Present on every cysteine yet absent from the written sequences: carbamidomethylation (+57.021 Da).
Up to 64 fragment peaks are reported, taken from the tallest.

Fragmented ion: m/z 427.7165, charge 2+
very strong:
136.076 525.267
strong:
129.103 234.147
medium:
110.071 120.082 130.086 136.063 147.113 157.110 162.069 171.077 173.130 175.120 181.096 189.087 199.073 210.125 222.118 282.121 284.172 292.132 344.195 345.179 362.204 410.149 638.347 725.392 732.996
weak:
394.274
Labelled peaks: 129.103 is y1-H2O, 130.086 is y1-NH3, 136.076 is Y immonium, 147.113 is y1, 189.087 is a2, 199.073 is b2-H2O, 234.147 is y2, 292.132 is int YQ, 344.195 is y3-H2O, 345.179 is y3-NH3, 362.204 is y3, 525.267 is y4, 638.347 is y5, 725.392 is y6
Candidate sequences:
1) ESLYQSK (confident)
Chemical formula: C37H59N9O14
Calculated monoisotopic mass: 853.4181 Da
Backbone bonds with an ion: 6 of 6
Organism: Homo sapiens
Termini: one end was not made by the enzyme
Order not fixed by the main ion series: none

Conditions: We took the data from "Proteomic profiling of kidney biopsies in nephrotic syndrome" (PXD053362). The sample comes from Homo sapiens. Sample conditions: material: laser-microdissected kidney biopsy tissue (FFPE); clinical group: idiopathic nephrotic syndrome. Proteolytic enzyme: trypsin. Instrument: Orbitrap Exploris 480; fragmentation: HCD.